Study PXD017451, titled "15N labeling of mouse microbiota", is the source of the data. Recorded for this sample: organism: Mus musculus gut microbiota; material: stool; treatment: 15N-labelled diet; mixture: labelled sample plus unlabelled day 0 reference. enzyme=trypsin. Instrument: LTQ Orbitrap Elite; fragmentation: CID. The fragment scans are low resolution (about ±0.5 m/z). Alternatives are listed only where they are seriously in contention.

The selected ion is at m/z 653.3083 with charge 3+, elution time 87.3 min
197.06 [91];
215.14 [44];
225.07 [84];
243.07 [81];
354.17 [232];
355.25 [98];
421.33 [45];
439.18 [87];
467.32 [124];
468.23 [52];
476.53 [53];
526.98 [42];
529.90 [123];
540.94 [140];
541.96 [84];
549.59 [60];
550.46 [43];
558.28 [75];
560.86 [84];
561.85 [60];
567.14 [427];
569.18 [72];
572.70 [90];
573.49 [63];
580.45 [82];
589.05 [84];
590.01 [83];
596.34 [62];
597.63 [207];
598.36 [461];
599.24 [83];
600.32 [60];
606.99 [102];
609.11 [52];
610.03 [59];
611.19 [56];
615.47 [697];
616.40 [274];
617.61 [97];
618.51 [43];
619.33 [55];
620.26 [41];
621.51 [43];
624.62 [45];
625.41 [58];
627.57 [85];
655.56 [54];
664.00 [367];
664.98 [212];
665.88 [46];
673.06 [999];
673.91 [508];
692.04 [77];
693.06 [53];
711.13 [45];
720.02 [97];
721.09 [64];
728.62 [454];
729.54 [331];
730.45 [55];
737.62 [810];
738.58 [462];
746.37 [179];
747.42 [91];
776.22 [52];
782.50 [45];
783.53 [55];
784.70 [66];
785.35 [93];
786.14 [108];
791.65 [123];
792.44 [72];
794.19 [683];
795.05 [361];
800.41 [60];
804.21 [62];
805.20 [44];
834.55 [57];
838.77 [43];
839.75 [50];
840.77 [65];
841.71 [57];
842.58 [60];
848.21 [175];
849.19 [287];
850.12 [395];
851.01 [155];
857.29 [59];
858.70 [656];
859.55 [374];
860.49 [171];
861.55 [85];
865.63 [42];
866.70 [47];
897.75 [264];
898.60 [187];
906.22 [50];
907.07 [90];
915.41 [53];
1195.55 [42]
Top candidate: EIELEDAFENMGAQLVK + a sodium ion in place of a proton (+21.982 Da) (site open)
Posterior probability: 0.90
Fragment assignments:
  215.14 a2
  225.07 b2-H2O
  243.07 b2
  354.17 b3-H2O
  467.32 b4-H2O
  468.23 b4-H2O isotope
  540.94 b9-H2O 2+
  558.28 y5
  596.34 b5-H2O
  615.47 y6
  616.40 y6 isotope
  673.06 y12 2+
  737.62 y13 2+
  746.37 y7
  747.42 y7 isotope
  791.65 b14-H2O 2+
  794.19 y14 2+
  848.21 b15-H2O 2+
  858.70 y15 2+